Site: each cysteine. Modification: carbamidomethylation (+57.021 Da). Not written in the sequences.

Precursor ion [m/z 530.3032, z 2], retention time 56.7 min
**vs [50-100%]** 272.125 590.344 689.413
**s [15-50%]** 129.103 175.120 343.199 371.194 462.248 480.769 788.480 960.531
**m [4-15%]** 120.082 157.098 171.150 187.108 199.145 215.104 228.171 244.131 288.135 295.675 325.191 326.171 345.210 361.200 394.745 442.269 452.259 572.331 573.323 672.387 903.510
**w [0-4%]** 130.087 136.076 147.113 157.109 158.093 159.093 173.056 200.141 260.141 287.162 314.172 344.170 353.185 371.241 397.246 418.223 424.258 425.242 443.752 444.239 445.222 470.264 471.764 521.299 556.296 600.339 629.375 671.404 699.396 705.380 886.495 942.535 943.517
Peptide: VGDVVKTWR (confident)
Mods: none
Elemental formula: C48H78N14O13
Calculated monoisotopic mass: 1058.5873 Da
Protein match: Fermitin family homolog 3 (FERMT3, Q86UX7)
Residues: 585-593
Organism: Homo sapiens
Stretches of unproven order: none
Ion assignments: 129.103 = a2; 157.098 = b2; 157.109 = y1-H2O; 158.093 = y1-NH3; 159.093 = W immonium; 171.150 = internal-VV-CO; 173.056 = internal-GD; 175.120 = y1; 187.108 = internal-DV-CO; 199.145 = internal-VV; 215.104 = internal-DV; 228.171 = internal-VK; 244.131 = a3; 260.141 = internal-TW-CO; 272.125 = b3; 287.162 = y4-NH3++; 288.135 = internal-TW; 295.675 = y4++; 314.172 = internal-DVV; 343.199 = a4; 344.170 = y2-NH3; 345.210 = y5++; 353.185 = b4-H2O; 361.200 = y2; 371.194 = b4; 394.745 = y6++; 442.269 = a5; 444.239 = y3-H2O; 445.222 = y3-NH3; 452.259 = y7++; 462.248 = y3; 470.264 = b5; 471.764 = y8-H2O++; 480.769 = y8++; 521.299 = prec-H2O++; 572.331 = y4-H2O; 573.323 = y4-NH3; 590.344 = y4; 671.404 = y5-H2O; 672.387 = y5-NH3; 689.413 = y5; 788.480 = y6; 903.510 = y7; 960.531 = y8

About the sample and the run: Sample origin: Homo sapiens. Fragmentation = HCD.